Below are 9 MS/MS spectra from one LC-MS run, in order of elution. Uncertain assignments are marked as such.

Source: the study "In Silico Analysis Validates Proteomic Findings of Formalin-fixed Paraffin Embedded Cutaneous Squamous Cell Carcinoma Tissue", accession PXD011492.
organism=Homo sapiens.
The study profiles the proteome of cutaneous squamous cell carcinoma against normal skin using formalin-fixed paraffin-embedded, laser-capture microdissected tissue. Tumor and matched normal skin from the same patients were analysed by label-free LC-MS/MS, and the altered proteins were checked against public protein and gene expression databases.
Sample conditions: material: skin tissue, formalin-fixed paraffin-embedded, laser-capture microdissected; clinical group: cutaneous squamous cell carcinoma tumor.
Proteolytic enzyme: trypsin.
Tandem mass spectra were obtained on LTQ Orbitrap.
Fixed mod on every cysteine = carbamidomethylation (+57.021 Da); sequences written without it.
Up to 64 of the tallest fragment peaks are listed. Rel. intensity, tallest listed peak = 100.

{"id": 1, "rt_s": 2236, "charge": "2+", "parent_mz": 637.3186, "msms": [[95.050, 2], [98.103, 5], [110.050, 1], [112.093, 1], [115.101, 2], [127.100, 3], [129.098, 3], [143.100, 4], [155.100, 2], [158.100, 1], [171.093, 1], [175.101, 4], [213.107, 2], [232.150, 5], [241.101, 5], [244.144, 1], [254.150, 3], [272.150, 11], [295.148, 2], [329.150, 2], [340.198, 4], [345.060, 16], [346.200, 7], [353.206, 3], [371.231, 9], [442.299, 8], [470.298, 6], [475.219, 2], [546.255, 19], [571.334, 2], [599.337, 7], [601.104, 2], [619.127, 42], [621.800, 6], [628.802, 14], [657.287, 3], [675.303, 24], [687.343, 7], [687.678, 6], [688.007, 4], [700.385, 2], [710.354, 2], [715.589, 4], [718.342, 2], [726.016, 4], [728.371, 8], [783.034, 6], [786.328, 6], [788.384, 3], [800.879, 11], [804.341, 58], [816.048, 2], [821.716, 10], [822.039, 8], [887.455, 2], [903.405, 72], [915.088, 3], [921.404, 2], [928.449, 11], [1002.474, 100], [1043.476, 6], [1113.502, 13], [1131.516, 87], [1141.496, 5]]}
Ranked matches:
1. K[+14.0157]EVVEEAENGR - good, 90%
Theoretical neutral mass: 1272.6310 Da | Intensity explained: 67% | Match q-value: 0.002 | Species: Homo sapiens | Precursor neutral mass: 1272.623 Da
Peak assignments: 1002.47 y9, 1131.52 y10, 903.41 y8, 804.34 y7, 675.30 y6, 546.26 y5, 628.80 parent-17(2+), 1113.50 y10-18, 928.45 b8, 371.23 b3, 442.30 a4, 728.37 b6, 599.34 b5, 786.33 y7-18, 470.30 b4, 657.29 y6-18, 254.15 b2-18, 475.22 y4, 700.39 a6, 710.35 b6-18, 329.15 y6-18(2+)

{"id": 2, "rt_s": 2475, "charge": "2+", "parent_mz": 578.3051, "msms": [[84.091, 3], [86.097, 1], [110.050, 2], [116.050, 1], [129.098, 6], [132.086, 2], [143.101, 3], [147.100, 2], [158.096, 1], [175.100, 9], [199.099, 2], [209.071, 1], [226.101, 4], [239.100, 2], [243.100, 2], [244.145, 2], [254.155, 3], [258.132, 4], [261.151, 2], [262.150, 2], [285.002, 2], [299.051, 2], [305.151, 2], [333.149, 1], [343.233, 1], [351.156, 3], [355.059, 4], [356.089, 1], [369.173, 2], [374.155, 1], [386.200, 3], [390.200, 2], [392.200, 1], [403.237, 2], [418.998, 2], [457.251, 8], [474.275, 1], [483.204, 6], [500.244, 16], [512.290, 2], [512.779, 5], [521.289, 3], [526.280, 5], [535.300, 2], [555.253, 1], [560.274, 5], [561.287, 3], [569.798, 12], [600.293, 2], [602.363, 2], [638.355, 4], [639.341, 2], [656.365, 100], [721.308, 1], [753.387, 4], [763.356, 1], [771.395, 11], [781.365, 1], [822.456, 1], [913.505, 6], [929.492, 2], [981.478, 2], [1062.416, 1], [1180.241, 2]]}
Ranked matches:
1. NQK[+14.0157]DPGVLDR - good, 90%
Theoretical neutral mass: 1154.6044 Da | Intensity explained: 61% | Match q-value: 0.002 | Species: Homo sapiens | Precursor neutral mass: 1154.596 Da
Peak assignments: 656.37 y6, 500.24 b4, 569.80 parent-17(2+), 771.40 y7, 457.25 y8(2+), 913.51 y8, 512.78 y9-17(2+), 638.36 y6-18, 753.39 b7, 521.29 y9(2+), 386.20 y7(2+), 639.34 y6-17, 369.17 int(DPGV), 981.48 b9, 512.29 y9-18(2+), 86.10 immonium L/I

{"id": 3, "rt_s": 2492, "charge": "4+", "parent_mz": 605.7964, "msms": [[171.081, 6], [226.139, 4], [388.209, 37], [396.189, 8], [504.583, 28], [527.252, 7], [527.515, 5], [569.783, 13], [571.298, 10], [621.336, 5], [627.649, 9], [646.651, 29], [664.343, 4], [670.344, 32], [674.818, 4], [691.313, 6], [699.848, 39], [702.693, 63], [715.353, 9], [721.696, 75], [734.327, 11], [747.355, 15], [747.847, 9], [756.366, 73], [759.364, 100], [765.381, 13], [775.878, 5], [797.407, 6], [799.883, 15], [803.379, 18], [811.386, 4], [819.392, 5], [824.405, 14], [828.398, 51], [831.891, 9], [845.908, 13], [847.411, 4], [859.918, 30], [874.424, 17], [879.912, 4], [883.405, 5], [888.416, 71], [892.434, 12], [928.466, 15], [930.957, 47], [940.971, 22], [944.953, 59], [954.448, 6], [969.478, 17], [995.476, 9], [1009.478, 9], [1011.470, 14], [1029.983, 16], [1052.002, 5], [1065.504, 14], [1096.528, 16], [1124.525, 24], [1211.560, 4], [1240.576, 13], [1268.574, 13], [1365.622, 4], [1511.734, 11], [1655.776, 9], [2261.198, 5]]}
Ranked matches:
1. GSP[+15.9949]GPAGPKGSP[+15.9949]GEAGRP[+15.9949]GEAGLP[+15.9949]GAK - fair, 65%
2. another sequence or form - speculative, 35%
Precursor neutral mass: 2419.156 Da
Peak assignments: 721.70 y24(3+), 756.37 y16(2+), 702.69 y23(3+), 828.40 y18(2+), 699.85 y15(2+), 670.34 y22(3+), 646.65 y21(3+), 504.58 y16(3+), 940.97 y20(2+), 803.38 b18(2+), 969.48 y21(2+), 928.47 y10, 747.36 y16-18(2+), 799.88 y17(2+), 569.78 y25(4+), 765.38 b9, 892.43 y19(2+), 1511.73 y16, 571.30 y12(2+), 627.65 y20(3+), 831.89 b19(2+), 1655.78 y18, 797.41 y9-18, 819.39 y18-18(2+)

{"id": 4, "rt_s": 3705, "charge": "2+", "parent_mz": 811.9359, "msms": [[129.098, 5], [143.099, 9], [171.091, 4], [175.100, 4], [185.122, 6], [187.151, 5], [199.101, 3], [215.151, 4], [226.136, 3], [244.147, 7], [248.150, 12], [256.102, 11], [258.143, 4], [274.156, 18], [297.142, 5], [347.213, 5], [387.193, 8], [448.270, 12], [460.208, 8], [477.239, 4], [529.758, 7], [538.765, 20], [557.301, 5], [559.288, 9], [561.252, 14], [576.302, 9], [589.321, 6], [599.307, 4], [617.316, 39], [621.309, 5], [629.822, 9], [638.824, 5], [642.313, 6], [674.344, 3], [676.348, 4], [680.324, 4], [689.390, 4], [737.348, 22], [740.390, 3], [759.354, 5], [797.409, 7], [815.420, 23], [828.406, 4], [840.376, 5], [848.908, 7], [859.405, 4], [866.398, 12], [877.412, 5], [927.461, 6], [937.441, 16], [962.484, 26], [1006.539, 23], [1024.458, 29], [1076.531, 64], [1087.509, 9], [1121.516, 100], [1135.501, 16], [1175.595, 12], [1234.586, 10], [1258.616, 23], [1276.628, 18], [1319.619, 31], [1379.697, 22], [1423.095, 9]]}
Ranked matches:
1. TK[+14.0157]STGGAPTFNVTVTK - tentative, 40%
2. another sequence or form - tentative, 60%
Precursor neutral mass: 1621.857 Da
Peak assignments: 1076.53 b11, 617.32 b7, 962.48 b10, 815.42 b9, 1258.62 b13-18, 1006.54 y9, 1379.70 y14, 538.77 b11(2+), 1276.63 b13, 1175.60 b12, 448.27 y4, 629.82 b13-18(2+), 559.29 y11-17(2+), 529.76 b11-18(2+), 797.41 b9-18, 589.32 a7, 638.82 b13(2+), 599.31 b7-18

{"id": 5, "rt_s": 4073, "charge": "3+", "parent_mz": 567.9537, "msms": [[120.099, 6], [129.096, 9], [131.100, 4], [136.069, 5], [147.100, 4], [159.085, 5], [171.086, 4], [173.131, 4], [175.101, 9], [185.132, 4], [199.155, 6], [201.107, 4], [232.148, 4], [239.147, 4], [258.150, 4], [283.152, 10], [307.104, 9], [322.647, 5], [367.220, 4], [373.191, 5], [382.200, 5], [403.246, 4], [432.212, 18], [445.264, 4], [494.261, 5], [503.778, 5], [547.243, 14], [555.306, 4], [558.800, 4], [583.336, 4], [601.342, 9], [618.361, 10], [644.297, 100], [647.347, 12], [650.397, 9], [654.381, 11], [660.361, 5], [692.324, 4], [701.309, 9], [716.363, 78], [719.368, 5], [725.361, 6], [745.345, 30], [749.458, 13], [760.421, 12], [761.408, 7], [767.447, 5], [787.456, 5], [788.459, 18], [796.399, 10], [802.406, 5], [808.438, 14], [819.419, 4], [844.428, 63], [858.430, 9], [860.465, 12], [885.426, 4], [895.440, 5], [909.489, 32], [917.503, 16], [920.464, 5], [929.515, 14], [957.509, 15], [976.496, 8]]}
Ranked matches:
1. VRFPTDQLTPDQER - firm, 99%
Theoretical neutral mass: 1700.8482 Da | Intensity explained: 50% | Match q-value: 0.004 | Species: Homo sapiens | Precursor neutral mass: 1700.839 Da
Peak assignments: 644.30 y5, 716.36 b6, 844.43 b7, 745.35 y6, 432.21 y3, 957.51 b8, 929.52 a8, 547.24 y4, 601.34 b5, 858.43 y7, 322.65 y5(2+), 403.25 b3, 239.15 b2-17, 583.34 b5-18

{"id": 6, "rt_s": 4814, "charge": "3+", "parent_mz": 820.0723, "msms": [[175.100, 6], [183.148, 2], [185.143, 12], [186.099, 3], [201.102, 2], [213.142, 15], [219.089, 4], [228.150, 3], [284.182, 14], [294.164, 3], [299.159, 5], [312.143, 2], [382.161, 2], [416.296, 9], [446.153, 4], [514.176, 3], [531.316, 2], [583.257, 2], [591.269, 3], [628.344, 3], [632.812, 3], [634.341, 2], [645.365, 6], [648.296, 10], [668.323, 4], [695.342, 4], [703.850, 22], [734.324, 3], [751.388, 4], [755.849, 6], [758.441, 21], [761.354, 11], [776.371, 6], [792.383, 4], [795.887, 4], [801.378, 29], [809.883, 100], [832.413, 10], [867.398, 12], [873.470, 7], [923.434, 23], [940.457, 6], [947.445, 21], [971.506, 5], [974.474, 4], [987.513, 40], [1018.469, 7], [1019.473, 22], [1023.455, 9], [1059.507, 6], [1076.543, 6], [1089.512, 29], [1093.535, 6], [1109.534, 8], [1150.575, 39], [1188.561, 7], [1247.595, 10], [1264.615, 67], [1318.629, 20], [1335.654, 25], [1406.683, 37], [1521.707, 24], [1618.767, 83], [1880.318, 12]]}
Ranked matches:
1. VIAINVDDPDAANYNDINDVK[+14.0157]R - good, 85%
2. another sequence or form - speculative, 15%
Theoretical neutral mass: 2457.2136 Da | Intensity explained: 65% | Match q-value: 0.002 | Species: Homo sapiens | Precursor neutral mass: 2457.195 Da
Peak assignments: 809.88 y14(2+), 1618.77 y14, 1264.62 y10, 987.51 y8, 1150.58 y9, 1406.68 y12, 801.38 y14-17(2+), 1335.65 y11, 1521.71 y13, 703.85 y12(2+), 758.44 y6, 1318.63 y11-17, 867.40 y15(2+), 761.35 y13(2+), 1247.60 y10-17, 416.30 y3, 873.47 y7, 645.37 y5, 695.34 y12-17(2+), 668.32 y11(2+), 632.81 y10(2+), 628.34 y5-17, 531.32 y4

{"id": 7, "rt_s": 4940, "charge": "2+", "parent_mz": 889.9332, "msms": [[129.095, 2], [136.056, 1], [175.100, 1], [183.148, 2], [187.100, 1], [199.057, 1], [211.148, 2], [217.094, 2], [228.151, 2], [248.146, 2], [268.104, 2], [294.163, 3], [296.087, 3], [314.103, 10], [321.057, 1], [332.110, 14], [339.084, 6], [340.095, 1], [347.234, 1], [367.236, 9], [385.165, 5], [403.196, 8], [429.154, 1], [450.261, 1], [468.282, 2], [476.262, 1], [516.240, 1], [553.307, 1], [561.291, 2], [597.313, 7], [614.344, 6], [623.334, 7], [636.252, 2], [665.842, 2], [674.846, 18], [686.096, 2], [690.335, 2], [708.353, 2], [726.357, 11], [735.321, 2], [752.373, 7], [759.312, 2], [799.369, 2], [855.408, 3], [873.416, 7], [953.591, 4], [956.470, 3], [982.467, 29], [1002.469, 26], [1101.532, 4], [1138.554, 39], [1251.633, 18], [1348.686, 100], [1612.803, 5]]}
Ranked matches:
1. ESDVPLK[+27.9949]TEEFEVTK - good, 90%
Theoretical neutral mass: 1777.8622 Da | Intensity explained: 62% | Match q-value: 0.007 | Species: Homo sapiens | Precursor neutral mass: 1777.852 Da
Peak assignments: 1348.69 y11, 1138.55 y9, 982.47 y8, 1251.63 y10, 674.85 y11(2+), 332.11 b3, 726.36 int(PLK[+27.9949]TEE), 752.37 y6, 623.33 y5, 665.84 y11-18(2+), 476.26 y4

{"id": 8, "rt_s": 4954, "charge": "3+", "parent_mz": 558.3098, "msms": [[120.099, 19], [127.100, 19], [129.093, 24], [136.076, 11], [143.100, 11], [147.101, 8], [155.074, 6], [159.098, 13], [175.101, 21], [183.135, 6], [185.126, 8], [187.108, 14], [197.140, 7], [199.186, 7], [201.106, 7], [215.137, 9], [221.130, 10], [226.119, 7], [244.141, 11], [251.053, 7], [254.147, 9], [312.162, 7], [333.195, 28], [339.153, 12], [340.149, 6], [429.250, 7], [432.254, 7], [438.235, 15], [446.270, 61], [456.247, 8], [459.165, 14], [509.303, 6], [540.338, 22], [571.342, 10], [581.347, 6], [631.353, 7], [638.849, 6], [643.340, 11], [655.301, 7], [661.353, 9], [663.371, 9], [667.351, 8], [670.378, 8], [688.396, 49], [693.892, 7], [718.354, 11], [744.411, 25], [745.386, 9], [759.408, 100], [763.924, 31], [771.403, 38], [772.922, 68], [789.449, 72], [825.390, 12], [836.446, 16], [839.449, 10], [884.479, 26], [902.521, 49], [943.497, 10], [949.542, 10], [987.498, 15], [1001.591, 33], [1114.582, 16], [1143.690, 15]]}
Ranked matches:
1. GAGTNEK[+14.0157]VLTEIIASR - good, 85%
2. GAGTNE[+14.0157]KVLTEIIASR - speculative, 5%
The site of the modification is ambiguous.
Theoretical neutral mass: 1671.9155 Da | Intensity explained: 48% | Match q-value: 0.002 | Species: Homo sapiens | Precursor neutral mass: 1671.908 Da
Peak assignments (best match): 789.45 y7, 772.92 y14(2+), 446.27 y4, 902.52 y8, 688.40 y6, 771.40 b8, 1001.59 y9, 763.92 y14-18(2+), 884.48 b9, 744.41 y13(2+), 1114.58 b11, 1143.69 y10, 244.14 y2-18, 215.14 int(LT), 670.38 y6-18, 185.13 int(IA), 429.25 y4-17, 655.30 b7-17, 693.89 y12(2+)

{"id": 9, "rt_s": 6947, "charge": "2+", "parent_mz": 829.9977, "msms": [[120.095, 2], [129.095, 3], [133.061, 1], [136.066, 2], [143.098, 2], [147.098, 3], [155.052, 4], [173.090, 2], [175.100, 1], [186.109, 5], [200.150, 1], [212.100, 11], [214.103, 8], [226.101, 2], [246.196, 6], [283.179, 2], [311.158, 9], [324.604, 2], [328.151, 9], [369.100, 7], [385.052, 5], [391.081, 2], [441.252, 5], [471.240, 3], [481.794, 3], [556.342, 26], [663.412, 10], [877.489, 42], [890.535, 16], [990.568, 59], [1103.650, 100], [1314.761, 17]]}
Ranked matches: no confident match
Precursor neutral mass: 1657.981 Da